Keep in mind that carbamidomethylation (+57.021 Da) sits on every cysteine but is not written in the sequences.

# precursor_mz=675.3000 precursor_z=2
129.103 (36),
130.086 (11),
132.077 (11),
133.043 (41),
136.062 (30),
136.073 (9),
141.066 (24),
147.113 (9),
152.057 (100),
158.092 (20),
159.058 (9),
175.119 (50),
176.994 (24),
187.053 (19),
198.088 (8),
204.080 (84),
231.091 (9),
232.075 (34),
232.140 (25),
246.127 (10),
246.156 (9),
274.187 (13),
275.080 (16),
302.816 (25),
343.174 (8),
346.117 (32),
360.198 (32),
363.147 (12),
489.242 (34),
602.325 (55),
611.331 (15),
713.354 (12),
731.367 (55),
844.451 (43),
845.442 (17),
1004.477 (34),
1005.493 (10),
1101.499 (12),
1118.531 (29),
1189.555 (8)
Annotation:
133.04: a1
158.09: y1-17
175.12: y1
204.08: a2
232.08: b2
232.14: y2
275.08: NC internal
343.17: y3-17
346.12: b3
360.20: y3
489.24: y4
602.33: y5
713.35: y6-18
731.37: y6
844.45: y7
1004.48: y8
1101.50: y9-17
1118.53: y9
1189.56: y10
Proposed sequence: CANCLEIEQGR
Assignment confidence: confident, 99%
Elemental formula: C52H88N18O20S2
Calculated mass: 1348.5864 Da
Bonds covered: 10 of 10
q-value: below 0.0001
Neutral mass: 1348.585 Da

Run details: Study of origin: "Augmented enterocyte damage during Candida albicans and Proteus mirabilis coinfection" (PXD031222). Species in the dataset: Candida albicans and Proteus mirabilis HI4320. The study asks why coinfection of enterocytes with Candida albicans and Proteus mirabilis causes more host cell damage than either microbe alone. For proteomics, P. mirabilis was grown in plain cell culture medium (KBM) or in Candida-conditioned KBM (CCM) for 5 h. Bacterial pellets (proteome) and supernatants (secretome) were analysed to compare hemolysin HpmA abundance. Peptides were produced with trypsin as the protease. These spectra were measured on Q Exactive HF.